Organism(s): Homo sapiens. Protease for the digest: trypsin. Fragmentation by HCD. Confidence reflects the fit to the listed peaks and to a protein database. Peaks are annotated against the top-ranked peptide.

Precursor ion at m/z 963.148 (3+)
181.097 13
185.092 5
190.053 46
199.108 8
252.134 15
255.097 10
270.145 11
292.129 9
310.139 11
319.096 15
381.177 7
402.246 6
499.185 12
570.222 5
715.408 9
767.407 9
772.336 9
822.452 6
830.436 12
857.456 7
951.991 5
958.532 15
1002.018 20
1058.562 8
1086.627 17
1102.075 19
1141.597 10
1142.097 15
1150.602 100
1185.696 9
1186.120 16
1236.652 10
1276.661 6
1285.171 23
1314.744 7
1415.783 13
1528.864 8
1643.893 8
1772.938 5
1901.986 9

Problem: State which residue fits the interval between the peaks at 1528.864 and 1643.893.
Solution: Measured gap 115.029 versus residue mass 115.027: a match to aspartate (D).

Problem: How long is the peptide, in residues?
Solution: Residues: 25.

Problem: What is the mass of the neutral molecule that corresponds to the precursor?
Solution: The value is 2886.422 Da, the product of (m/z − 1.00728) and 3.

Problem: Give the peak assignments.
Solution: 181.097 [PT-H2O internal] | 185.092 [PS internal] | 190.053 [b1] | 199.108 [PT internal] | 252.134 [PTA-H2O internal] | 255.097 [b2-CH4SO] | 270.145 [PTA internal] | 319.096 [b2] | 402.246 [y3] | 499.185 [b4-H2O] | 570.222 [b5-H2O] | 715.408 [y6] | 822.452 [y14^2] | 830.436 [y7] | 958.532 [y8] | 1002.018 [y17^2] | 1058.562 [y18^2] | 1086.627 [y9] | 1102.075 [y19^2] | 1141.597 [y20-H2O^2] | 1142.097 [y20-NH3^2] | 1150.602 [y20^2] | 1185.696 [y10] | 1186.120 [y21^2] | 1236.652 [y22^2] | 1276.661 [y23-NH3^2] | 1285.171 [y23^2] | 1314.744 [y11] | 1415.783 [y12] | 1528.864 [y13] | 1643.893 [y14] | 1772.938 [y15] | 1901.986 [y16]

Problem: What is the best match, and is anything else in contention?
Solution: (ac)-M(ox)EPTAPSLTEEDLTEVKKDALENLR
Assignment confidence: 0.99
Alternative assignments: -

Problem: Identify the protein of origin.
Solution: B-cell lymphoma/leukemia 10 (BCL10, O95999), residues 1 to 25.

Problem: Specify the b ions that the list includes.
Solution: b1 and b2.